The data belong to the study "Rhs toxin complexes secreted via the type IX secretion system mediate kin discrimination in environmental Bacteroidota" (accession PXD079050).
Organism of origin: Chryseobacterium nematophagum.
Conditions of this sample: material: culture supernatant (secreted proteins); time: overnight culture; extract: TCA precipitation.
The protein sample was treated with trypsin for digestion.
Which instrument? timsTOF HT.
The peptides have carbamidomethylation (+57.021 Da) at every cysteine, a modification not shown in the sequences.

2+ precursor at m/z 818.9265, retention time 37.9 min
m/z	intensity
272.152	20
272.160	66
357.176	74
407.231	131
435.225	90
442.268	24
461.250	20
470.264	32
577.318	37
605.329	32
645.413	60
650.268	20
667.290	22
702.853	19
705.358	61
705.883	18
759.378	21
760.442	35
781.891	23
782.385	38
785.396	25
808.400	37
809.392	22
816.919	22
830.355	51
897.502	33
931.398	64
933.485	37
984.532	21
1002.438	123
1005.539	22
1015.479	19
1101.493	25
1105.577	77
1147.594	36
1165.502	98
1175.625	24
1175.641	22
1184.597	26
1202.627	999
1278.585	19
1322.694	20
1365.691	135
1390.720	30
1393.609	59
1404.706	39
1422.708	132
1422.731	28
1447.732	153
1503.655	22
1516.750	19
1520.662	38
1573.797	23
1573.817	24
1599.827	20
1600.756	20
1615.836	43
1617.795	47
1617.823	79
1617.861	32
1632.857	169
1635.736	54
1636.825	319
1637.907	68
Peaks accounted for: 272.16 (b3), 407.23 (a4), 435.23 (b4), 577.32 (y5), 702.85 (y13-H2O++), 933.49 (y8), 1105.58 (y10), 1202.63 (y11), 1365.69 (y12), 1404.71 (y13-H2O), 1422.71 (y13)
Call: TIGYPTANIETESIK
Estimated confidence: very likely, 90%
Chemical formula: C72H117N17O26
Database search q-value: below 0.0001
From protein: Riboflavin biosynthesis protein (D1632_11615, A0A3M7L6B6)
Neutral mass: 1635.838 Da
Probably co-isolated: IQDLYATYMNM[Oxidation]QK, 2+, precursor 817.89. Ions: 357.18 (b3), 667.29 (y5), 830.36 (y6), 931.40 (y7), 1002.44 (y8), 1165.50 (y9), 1278.59 (y10), 1393.61 (y11)